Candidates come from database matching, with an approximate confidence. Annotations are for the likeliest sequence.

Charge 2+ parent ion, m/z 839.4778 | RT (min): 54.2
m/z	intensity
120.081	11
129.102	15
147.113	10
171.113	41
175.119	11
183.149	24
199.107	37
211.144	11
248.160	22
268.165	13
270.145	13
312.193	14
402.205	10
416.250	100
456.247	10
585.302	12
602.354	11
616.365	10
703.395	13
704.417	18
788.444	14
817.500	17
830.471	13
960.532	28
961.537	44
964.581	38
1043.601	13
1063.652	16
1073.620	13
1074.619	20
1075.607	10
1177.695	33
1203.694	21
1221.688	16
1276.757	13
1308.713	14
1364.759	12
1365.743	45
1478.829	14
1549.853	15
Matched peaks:
* 175.119 = y1 +R
* 704.417 = y6
* 817.500 = y7 +I
* 964.581 = y8 +F
* 1063.652 = y9 +V
* 1177.695 = y10 +N
* 1276.757 = y11 +V
* 1549.853 = y14 +GTD
* 402.205 = b4
* 270.145 = b3-17
* 830.471 = precursor-18^2
* 120.081 = imm F
Peptide call: KGTDVNVFITILTTR
Estimated confidence: 0.99
Not ruled out: none
Modifications: none
Calculated monoisotopic mass: 1676.9461 Da
Error: -3.0 ppm
Cleavages seen: 8 of 14
Precursor neutral mass: 1676.941 Da

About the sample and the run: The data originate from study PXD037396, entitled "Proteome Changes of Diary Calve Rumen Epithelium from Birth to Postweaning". Sample from Bos taurus. Recorded for this sample: strain: Holstein; material: rumen epithelium. The digestion used trypsin. Fragmentation by HCD; spectra measured on Q Exactive HF.